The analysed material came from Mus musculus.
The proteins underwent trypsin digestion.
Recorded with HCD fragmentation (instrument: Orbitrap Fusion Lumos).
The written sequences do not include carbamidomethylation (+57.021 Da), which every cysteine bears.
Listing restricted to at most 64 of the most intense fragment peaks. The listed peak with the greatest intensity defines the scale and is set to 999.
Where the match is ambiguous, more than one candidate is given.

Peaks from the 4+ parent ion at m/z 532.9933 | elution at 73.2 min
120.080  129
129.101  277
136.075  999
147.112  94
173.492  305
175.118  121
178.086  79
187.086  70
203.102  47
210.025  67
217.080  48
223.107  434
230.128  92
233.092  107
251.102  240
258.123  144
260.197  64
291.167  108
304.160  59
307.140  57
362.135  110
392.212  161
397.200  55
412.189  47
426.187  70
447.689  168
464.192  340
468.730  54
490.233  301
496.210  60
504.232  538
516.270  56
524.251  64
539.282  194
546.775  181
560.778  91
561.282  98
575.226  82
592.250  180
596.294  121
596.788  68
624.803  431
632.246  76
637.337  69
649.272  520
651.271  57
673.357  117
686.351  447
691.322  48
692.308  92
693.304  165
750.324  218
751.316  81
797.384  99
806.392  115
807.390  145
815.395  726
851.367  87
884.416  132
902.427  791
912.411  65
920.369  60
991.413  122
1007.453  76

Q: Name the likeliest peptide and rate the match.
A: GVMMHHSNLIAGMTGQCER
How sure: 99%

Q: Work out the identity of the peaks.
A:
- a2+, 129.101
- y1+, 175.118
- y2+, 304.160
- b8++, 447.689
- y3+, 464.192
- y9-H2O++, 496.210
- b9++, 504.232
- b10++, 560.778
- b10++ M+1, 561.282
- y4-NH3+, 575.226
- y4+, 592.250
- b11++, 596.294
- b12++, 624.803
- y5-NH3+, 632.246
- y5+, 649.272
- y18+++, 691.322
- b6+, 693.304
- y6+, 750.324
- y16-H2O++, 912.411
- y8-H2O+, 920.369
- y9-H2O+, 991.413
- b9+, 1007.453

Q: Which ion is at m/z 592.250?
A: The annotation at m/z 592.250 is y4+, which stands for the last 4 residues (QCER), charge 1+.